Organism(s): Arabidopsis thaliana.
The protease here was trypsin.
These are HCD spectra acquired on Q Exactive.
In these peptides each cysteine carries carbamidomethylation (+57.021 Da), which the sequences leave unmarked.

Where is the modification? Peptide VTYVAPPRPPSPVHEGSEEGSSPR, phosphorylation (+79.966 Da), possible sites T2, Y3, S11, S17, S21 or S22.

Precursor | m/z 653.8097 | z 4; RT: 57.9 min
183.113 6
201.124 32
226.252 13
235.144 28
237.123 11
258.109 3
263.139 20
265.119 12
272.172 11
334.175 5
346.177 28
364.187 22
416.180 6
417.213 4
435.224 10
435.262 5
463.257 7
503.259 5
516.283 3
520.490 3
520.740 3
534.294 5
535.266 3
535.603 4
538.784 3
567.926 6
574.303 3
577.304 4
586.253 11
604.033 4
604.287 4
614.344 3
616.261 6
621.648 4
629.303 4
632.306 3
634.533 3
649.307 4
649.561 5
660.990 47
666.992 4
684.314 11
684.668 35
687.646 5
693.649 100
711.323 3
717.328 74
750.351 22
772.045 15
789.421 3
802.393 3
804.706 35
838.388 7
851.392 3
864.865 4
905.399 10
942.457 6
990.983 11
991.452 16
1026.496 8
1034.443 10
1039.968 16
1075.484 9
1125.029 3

The location is S11: VTYVAPPRPPS[Phospho]PVHEGSEEGSSPR. The modification must be on S11, not on S17, to fit y11^2 at 586.253, y13^2 at 684.314 and y10 at 1034.443. On the basis of y19^3 at 693.649, y20^3 at 717.328 and y21^3 at 750.351, the site that fits is S11, not Y3. Fits S11, not T2: y19^3 at 693.649, y20^3 at 717.328 and y22^3 at 804.706.

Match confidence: 0.99
Fragment matches: b2-18 = 183.113; b2 = 201.124; YV-28 internal = 235.144; TY-28 internal = 237.123; YV internal = 263.139; TY internal = 265.119; y2 = 272.172; YVA internal = 334.175; b3-18 = 346.177; b3 = 364.187; y8-17^2 = 416.180; TYVA internal = 435.224; a4 = 435.262; b4 = 463.257; y5 = 503.259; b5-18 = 516.283; b5 = 534.294; y11^2 = 586.253; y6 = 632.306; prec-18^4 = 649.307; prec-17^4 = 649.561; y13^2 = 684.314; y19^3 = 693.649; y20^3 = 717.328; y21^3 = 750.351; y22^3 = 804.706; y23^3 = 838.388; y16^2 = 864.865; y9 = 905.399; y18-98^2 = 942.457; y18^2 = 991.452; y20-98^2 = 1026.496; y10 = 1034.443; y19^2 = 1039.968; y20^2 = 1075.484; y21^2 = 1125.029